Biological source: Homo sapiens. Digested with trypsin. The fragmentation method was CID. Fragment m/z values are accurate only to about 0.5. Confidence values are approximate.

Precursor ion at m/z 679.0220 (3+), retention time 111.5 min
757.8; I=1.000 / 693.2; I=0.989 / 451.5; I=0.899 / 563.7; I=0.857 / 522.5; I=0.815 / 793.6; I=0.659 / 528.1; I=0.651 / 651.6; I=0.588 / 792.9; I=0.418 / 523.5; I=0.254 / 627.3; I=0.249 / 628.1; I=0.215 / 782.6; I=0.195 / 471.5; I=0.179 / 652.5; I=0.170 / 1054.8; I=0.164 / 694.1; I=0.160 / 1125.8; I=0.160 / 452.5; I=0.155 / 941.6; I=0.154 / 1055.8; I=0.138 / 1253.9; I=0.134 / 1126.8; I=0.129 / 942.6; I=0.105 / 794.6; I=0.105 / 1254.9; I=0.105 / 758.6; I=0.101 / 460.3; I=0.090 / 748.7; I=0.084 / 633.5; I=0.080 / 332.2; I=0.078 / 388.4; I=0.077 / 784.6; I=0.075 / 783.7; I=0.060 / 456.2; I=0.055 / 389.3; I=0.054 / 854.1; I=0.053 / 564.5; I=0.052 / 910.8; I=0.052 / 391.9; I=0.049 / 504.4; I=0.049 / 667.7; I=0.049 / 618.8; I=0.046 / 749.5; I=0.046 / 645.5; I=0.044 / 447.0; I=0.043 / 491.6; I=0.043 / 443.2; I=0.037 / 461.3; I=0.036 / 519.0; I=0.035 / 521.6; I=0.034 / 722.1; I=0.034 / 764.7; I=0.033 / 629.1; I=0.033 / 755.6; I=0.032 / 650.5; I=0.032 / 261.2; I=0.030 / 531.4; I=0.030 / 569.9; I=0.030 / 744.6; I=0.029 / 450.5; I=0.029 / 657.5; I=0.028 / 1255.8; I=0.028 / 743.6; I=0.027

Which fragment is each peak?
y4(2+) (391.9), y1 (451.5), y1 isotope (452.5), b5(2+) (471.5), y6(2+) (491.6), b6-H2O(2+) (519.0), y2 (522.5), y2 isotope (523.5), b6(2+) (528.1), b7(2+) (563.7), b8(2+) (627.3), y3-H2O (633.5), y3 (651.6), b9(2+) (693.2), b10-H2O(2+) (748.7), b10(2+) (757.8), y4-H2O (764.7), y4 (782.6), y4 isotope (783.7), b11(2+) (792.9), y5 (910.8), b5 (941.6), b5 isotope (942.6), b6 (1054.8), b6 isotope (1055.8), b7 (1125.8), b7 isotope (1126.8), b8 (1253.9), b8 isotope (1254.9)

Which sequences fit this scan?
- (+304.21)-EMDNFLAQMEAK(+304.21)	near certain, 99%

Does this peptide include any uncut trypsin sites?
Missed cleavages: none.

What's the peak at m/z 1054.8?
That peak, m/z 1054.8, is b6: the first 6 residues (EMDNFL), charge 1+.

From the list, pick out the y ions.
y1, y2, y3, y4, y5 and y6.